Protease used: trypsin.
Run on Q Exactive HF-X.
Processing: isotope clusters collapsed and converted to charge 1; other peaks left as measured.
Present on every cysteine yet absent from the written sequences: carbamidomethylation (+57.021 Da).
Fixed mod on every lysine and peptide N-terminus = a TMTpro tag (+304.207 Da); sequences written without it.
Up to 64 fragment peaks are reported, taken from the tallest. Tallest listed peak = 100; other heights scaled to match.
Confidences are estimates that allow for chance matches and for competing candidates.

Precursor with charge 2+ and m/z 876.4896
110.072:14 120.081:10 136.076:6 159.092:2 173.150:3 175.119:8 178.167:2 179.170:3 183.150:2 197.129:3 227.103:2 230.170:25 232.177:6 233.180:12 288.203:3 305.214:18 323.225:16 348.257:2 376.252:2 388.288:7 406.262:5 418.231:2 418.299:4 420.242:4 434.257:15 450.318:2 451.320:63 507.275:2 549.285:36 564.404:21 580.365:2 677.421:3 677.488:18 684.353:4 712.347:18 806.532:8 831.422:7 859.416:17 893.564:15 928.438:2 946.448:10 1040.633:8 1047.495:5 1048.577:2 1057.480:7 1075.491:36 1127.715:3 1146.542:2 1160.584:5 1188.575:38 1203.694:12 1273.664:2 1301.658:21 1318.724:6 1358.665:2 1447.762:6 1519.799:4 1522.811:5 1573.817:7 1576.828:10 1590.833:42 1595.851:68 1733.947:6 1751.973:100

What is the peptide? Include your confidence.
1. EDYFSELIK [99%]

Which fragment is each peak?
[(451.320, "y1"), (564.404, "y2"), (677.488, "y3"), (806.532, "y4"), (893.564, "y5"), (1040.633, "y6"), (1203.694, "y7"), (1318.724, "y8"), (434.257, "b1"), (549.285, "b2"), (712.347, "b3"), (859.416, "b4"), (946.448, "b5"), (1075.491, "b6"), (1188.575, "b7"), (1301.658, "b8"), (928.438, "b5-H2O"), (1057.480, "b6-H2O"), (406.262, "a1"), (684.353, "a3"), (831.422, "a4"), (1047.495, "a6"), (1160.584, "a7"), (1273.664, "a8"), (1751.973, "parent"), (120.081, "Imm-F"), (136.076, "Imm-Y"), (305.214, "whole tag")]

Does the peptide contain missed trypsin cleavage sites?
Missed sites: 0.

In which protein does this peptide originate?
protein-histidine N-methyltransferase (SETD3, A0A9F2WDZ5), residues 10 to 18.

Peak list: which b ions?
b1, b2, b3, b4, b5, b6, b7 and b8.